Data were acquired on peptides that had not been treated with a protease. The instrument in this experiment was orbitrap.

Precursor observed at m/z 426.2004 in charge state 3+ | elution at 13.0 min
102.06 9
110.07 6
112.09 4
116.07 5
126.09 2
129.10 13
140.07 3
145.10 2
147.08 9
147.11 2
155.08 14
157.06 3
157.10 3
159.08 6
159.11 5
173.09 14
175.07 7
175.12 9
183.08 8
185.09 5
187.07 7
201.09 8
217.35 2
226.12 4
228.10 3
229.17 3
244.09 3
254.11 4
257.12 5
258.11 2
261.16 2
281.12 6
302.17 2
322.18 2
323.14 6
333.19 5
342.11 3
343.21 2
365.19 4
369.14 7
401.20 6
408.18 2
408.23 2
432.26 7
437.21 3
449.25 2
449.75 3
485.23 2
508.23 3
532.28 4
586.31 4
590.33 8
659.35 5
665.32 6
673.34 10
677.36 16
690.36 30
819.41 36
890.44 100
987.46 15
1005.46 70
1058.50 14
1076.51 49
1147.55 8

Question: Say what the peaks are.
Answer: a1 (102.06), imm. R-NH3 (112.09), int. GT (159.08), a2 (173.09), y1 (175.12), b2-H2O (183.08), int. AD (187.07), b2 (201.09), b3-H2O (254.11), int. AAD (258.11), y5^2+ (302.17), b4-H2O (369.14), y7-H2O^2+ (401.20), y8-NH3^2+ (437.21), y5-NH3 (586.31), y6-NH3 (673.34), y6 (690.36), y7 (819.41), y8 (890.44), y9-H2O (987.46), y10-H2O (1058.50), y10 (1076.51), y11 (1147.55)

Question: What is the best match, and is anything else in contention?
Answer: EAADAESGTRNR - near certain